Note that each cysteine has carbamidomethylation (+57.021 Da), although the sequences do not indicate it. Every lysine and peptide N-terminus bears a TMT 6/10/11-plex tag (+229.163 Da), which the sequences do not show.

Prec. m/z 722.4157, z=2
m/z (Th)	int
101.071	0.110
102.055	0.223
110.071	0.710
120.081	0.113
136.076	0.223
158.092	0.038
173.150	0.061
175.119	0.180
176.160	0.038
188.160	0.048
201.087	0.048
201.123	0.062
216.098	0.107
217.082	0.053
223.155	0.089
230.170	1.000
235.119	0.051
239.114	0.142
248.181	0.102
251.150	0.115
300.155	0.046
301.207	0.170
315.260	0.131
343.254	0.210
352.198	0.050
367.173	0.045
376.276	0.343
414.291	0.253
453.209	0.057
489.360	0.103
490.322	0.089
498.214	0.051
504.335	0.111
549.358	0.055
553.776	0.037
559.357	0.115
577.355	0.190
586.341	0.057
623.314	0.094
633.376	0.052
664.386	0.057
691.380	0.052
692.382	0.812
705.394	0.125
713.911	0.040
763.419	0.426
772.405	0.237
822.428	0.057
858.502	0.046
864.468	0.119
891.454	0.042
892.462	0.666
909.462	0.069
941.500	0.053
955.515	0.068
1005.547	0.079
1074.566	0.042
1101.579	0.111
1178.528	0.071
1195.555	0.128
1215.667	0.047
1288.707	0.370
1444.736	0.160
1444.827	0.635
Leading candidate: LFSSFEQK
Conf.: very high
PTMs: only the fixed ones
Theoretical neutral mass: 1442.8175 Da
Error: -0.5 ppm
Explained intensity: 31%
Protein: Protein DOP1B (DOP1B, Q9Y3R5)
Precursor neutral mass: 1442.817 Da
Residues the ladder does not order: none
What each peak is: immonium Q at 101.071; immonium E at 102.055; immonium F at 120.081; whole tag at 230.170; a(1)+ at 315.260; b(1)+ at 343.254; y(1)+ at 376.276; b(2)+ at 490.322; y(2)+ at 504.335; a(3)+ at 549.358; b(3)+ at 577.355; y(3)+ at 633.376; b(4)+ at 664.386; y(4)-NH3+ at 763.419; y(7)+ at 1101.579

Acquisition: Sample: Homo sapiens. Sample conditions: material: esophageal biopsy; multiplexed: Barrett's esophagus, paired adjacent normal and non-Barrett's control biopsies. The enzyme used for digestion was trypsin. The mass spectrometer used for acquisition was Q Exactive HF-X. Fragment m/z values are singly charged equivalents where a charge could be assigned, and as recorded otherwise.